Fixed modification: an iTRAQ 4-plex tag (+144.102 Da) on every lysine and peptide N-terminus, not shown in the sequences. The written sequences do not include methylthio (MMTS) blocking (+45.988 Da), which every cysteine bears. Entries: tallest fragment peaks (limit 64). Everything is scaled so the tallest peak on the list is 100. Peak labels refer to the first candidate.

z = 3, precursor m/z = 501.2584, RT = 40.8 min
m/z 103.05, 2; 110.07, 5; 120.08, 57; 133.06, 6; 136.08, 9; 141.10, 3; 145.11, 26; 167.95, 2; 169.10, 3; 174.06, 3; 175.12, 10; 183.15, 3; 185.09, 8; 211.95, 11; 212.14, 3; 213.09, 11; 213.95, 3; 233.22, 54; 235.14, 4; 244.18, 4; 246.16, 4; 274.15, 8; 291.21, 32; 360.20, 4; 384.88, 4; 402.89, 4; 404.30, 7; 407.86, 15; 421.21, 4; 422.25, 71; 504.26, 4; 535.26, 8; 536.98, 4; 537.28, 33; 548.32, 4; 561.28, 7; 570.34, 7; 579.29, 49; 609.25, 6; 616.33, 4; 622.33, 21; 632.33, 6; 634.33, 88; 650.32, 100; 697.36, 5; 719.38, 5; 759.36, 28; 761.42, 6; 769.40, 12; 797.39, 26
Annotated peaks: 291.21 (y1 +K), 422.25 (y2 +M), 537.28 (y3 +D), 634.33 (y4 +P), 274.15 (b1 +E), 421.21 (b2 +F), 579.29 (b4 +TG), 650.32 (b5 +A), 797.39 (b6 +F), 616.33 (y4-H2O), 504.26 (b3-H2O), 561.28 (b4-H2O), 246.16 (a1), 622.33 (a5), 769.40 (a6), 141.10 (AP-CO internal), 169.10 (AP internal), 185.09 (PD-CO internal), 213.09 (PD internal), 120.08 (F immonium), 145.11 (cleaved tag)
Potential peptides:
#1 EFTGAFAPDMK (99%)
Modified residues: only the fixed ones
Elemental formula: C63[13C]6H104N14[15N]2O19S
Calculated monoisotopic mass: 1500.7526 Da
Error: +0.5 ppm
Intensity explained: 71%
Bonds covered: 9 of 10
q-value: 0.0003
Precursor neutral mass: 1500.753 Da
Order taken from the database: T3-G4

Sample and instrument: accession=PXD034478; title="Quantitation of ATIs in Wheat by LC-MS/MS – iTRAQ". Species in the dataset: Triticum aestivum and Triticum turgidum subsp. durum. Conditions of this sample: material: wholemeal flour (grain); extract: total extractable protein (50% 1-propanol, Tris-HCl, DTT), tryptic peptides; itraq mix: control cultivar (114, 116) and ATI-silenced line (115, 117). Proteins were proteolysed with trypsin. Acquisition was done on Q Exactive HF.